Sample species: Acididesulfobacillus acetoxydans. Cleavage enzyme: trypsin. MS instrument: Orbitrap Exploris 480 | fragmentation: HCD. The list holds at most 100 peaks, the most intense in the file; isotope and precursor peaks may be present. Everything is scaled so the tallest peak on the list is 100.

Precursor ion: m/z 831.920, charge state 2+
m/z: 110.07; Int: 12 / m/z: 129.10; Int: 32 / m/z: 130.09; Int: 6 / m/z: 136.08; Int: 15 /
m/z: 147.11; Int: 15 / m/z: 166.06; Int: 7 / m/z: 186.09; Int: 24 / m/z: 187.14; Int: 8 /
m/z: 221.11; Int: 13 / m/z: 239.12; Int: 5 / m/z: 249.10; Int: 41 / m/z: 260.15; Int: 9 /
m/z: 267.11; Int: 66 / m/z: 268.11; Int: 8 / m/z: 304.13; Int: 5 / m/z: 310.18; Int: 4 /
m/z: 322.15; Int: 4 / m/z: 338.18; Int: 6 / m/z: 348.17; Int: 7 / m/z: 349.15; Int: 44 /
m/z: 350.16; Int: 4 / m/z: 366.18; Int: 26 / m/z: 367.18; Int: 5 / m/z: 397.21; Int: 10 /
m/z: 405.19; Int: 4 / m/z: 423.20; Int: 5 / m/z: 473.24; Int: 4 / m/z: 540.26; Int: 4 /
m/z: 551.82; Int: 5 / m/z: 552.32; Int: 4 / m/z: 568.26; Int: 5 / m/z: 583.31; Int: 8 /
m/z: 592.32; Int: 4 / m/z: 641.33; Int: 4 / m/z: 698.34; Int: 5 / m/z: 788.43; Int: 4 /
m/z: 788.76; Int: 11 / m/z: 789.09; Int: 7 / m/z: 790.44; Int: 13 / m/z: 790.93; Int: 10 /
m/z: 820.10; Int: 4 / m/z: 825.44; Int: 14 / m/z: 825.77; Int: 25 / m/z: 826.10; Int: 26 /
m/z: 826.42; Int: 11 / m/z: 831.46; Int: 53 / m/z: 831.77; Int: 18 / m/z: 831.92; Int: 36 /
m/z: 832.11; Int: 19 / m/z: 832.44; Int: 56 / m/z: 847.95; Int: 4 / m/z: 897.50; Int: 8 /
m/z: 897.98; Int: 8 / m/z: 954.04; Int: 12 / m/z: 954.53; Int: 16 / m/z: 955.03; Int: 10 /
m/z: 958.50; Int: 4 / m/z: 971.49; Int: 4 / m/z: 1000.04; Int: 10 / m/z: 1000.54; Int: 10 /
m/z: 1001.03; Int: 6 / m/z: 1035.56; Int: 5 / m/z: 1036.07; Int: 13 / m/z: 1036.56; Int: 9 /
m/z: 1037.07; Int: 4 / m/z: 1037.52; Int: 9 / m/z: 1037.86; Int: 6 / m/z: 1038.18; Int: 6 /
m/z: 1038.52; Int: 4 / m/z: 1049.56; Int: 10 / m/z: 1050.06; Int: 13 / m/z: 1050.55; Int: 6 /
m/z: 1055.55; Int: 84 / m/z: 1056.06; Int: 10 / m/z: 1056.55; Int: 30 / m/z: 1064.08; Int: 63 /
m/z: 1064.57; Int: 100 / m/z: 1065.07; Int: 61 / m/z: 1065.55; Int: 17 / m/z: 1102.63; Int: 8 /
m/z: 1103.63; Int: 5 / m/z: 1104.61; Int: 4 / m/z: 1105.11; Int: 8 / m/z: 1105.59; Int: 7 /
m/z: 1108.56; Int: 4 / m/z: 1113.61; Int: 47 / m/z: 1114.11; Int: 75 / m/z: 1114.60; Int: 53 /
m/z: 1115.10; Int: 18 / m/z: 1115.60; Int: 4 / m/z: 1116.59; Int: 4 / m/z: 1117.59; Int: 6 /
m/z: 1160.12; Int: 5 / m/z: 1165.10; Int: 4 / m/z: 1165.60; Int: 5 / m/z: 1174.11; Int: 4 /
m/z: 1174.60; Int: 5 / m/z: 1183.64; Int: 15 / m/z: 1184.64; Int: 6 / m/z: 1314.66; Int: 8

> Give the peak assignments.
129.10 → y1-H2O
130.09 → y1-NH3
136.08 → Y immonium
147.11 → y1
186.09 → b2
310.18 → y2
349.15 → b3
350.16 → b3 isotope
397.21 → y3
473.24 → internal PFID
583.31 → y5
592.32 → y10++
698.34 → y6
958.50 → y8
1037.52 → y9-H2O
1038.52 → y9-H2O isotope
1055.55 → y9
1056.55 → y9 isotope
1183.64 → y10
1184.64 → y10 isotope

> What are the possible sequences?
ANYMKPFIDSVSYK
Estimated confidence: 99%

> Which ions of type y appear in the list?
y1, y2, y3, y5, y6, y8, y9 and y10.